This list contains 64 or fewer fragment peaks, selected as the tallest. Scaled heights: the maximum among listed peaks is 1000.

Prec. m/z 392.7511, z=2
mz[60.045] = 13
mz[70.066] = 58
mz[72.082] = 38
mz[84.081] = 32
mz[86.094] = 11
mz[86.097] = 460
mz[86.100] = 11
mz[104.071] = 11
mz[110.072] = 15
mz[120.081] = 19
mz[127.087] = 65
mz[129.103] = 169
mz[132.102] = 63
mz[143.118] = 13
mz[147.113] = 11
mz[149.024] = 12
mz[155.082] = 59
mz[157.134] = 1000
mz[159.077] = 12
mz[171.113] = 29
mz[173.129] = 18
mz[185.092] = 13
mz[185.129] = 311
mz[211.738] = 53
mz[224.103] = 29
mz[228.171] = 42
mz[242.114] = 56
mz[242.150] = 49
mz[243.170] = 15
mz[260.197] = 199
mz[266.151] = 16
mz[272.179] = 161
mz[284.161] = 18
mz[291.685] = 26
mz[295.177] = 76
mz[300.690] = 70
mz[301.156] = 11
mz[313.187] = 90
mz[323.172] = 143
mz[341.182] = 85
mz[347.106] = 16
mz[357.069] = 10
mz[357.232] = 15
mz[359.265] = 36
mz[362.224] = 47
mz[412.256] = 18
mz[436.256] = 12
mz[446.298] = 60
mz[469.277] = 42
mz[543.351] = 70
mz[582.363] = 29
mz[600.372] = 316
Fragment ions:
| m/z | ion |
|---|---|
| 132.102 | y1 +L |
| 260.197 | y2 +K |
| 359.265 | y3 +V |
| 446.298 | y4 +S |
| 543.351 | y5 +P |
| 272.179 | y5^2 |
| 600.372 | y6 +G |
| 300.690 | y6^2 |
| 357.232 | y7^2 +L |
| 185.129 | b2 +AL |
| 242.150 | b3 +G |
| 243.170 | y2-NH3 |
| 582.363 | y6-H2O |
| 291.685 | y6-H2O^2 |
| 157.134 | a2 |
| 127.087 | int GP-CO |
| 143.118 | int LG-CO |
| 155.082 | int GP |
| 171.113 | int LG |
| 185.092 | int PS |
| 224.103 | int GPS-H2O |
| 228.171 | int VK |
| 242.114 | int GPS |
| 266.151 | int PSV-H2O |
| 284.161 | int PSV |
| 341.182 | int GPSV |
| 412.256 | int PSVK |
| 60.045 | S immonium |
| 70.066 | P immonium |
| 72.082 | V immonium |
| 84.081 | K-NH3 immonium |
| 86.097 | L/I immonium |
Peptide matches:
* ALGPSVKL 99%
Formula: C36H65N9O10
Intensity explained: 81%
Bonds covered: 7 of 7
Taxon: Homo sapiens

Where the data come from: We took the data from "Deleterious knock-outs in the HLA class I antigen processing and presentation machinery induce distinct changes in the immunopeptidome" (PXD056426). Source organism: Homo sapiens. Which protease was used? None; the peptides were measured undigested. Run on Q Exactive HF, fragmented with HCD.